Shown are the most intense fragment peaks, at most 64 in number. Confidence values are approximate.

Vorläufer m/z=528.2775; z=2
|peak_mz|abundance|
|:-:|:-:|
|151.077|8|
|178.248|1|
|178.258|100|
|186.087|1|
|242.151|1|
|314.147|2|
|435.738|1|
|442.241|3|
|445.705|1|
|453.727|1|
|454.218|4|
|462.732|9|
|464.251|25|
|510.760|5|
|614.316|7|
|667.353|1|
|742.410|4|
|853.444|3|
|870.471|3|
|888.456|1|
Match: GQQKPQEQI
Assignment confidence: 99%
Alternative assignments: none
Theoretical neutral mass: 1054.5407 Da
Precursor error: -0.3 ppm
Share of listed intensity explained: 23%
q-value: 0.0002
Source protein: HCLS1-binding protein 3 (HS1BP3, Q53T59)
Protein positions: 358-366
Protein's organism: Homo sapiens
Measured neutral mass: 1054.540 Da
Order not fixed by the main ion series: G1-Q2, P5-Q6, E7-Q8
Explained peaks: b8^2 = 462.732; y5 = 614.316; y6 = 742.410; b8-17^2 = 454.218; y7-17 = 853.444; b4 = 442.241; y7 = 870.471; b3 = 314.147; b8-18^2 = 453.727; y7^2 = 435.738; b6 = 667.353; b2 = 186.087; y2-18 = 242.151

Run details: Sample source (organism): Homo sapiens. Recorded for this sample: material: brain tumor tissue; clinical group: medulloblastoma; extract: HLA class I immunoprecipitation (W6/32). Enzyme field: none; sample not digested. Instrument: Orbitrap Fusion Lumos (fragmentation by CID).